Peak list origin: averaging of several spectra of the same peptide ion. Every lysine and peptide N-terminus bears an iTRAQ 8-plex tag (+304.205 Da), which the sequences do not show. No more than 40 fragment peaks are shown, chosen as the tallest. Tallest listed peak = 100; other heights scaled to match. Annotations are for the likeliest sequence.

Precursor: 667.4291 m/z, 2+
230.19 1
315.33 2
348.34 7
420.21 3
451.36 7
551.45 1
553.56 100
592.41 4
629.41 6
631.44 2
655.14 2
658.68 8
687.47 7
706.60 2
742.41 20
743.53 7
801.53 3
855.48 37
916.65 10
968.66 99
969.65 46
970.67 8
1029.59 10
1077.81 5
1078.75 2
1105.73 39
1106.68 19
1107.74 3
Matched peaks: {"592.41": "y5", "629.41": "b3", "742.41": "b4", "855.48": "b5", "968.66": "b6", "1105.73": "b7", "553.56": "b7++", "348.34": "y3-H2O", "687.47": "y6-H2O", "801.53": "y7-NH3", "1077.81": "a7", "658.68": "precursor-H2O++", "743.53": "b4 isotope", "969.65": "b6 isotope", "1106.68": "b7 isotope"}
Potential peptides:
1) NPILLLHPL 0.99
Molecular formula: C57[13C]7H108N15[15N]O14; Calculated mass: 1332.8436 Da; Cleavages seen: 5 of 8; Residues the ladder does not order: N1-I3, P8-L9

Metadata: Organism: Arabidopsis thaliana. Fragment ions were generated by CID. Fragment m/z values are accurate only to about 0.5.